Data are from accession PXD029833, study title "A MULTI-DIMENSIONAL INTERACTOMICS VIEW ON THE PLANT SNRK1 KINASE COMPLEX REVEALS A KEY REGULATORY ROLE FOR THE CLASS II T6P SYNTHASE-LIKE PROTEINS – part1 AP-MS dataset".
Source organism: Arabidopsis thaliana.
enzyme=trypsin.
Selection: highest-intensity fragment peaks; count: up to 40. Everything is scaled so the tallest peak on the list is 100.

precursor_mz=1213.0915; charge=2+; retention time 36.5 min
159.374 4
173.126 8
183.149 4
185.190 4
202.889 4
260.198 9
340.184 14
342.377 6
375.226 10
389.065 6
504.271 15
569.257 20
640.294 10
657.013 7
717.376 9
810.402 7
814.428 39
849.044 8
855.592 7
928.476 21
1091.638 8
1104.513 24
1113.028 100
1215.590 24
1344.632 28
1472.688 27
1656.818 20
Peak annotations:
m/z 173.126: a2
m/z 260.198: y2
m/z 375.226: y3
m/z 504.271: y4
m/z 569.257: int. PLEND
m/z 640.294: int. PLENDA
m/z 717.376: y6
m/z 814.428: y7
m/z 928.476: y8
m/z 1104.513: y20-NH3++
m/z 1113.028: y20++
m/z 1215.590: y11
m/z 1344.632: y12
m/z 1472.688: y13
m/z 1656.818: y15
Possible identities:
  TVPLENDALQETGENPNVEDLK (firm, 99%)
Mass error: +1.2 ppm
Precursor neutral mass: 2424.168 Da